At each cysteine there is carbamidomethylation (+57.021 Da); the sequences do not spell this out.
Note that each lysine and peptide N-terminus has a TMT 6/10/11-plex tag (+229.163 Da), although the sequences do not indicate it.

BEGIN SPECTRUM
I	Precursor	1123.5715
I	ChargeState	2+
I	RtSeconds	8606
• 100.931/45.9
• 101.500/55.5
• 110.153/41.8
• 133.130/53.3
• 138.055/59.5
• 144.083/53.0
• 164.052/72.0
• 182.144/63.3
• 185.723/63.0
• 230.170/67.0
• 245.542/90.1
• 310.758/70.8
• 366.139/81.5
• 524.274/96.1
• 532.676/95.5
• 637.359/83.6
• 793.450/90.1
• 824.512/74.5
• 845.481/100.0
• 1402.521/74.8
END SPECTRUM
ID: YMIGVTYGGDDIPLSPYR
Posterior probability: 60%
Other possibilities: none of these (prob. 40%)
Measured neutral mass: 2245.128 Da
Ion assignments: 845.481 y7 | 524.274 b2 | 793.450 b5 | 637.359 b3 | 230.170 intact tag

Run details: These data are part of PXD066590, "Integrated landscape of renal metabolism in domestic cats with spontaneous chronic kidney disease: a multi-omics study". The sample under study is from Felis catus. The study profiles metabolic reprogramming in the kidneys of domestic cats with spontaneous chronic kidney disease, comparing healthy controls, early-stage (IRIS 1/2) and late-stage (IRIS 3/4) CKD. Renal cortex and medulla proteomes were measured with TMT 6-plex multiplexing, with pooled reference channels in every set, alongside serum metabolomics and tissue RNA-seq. The sample: material: kidney medulla. Protein digestion was performed with trypsin. Instrument: Orbitrap Fusion Lumos.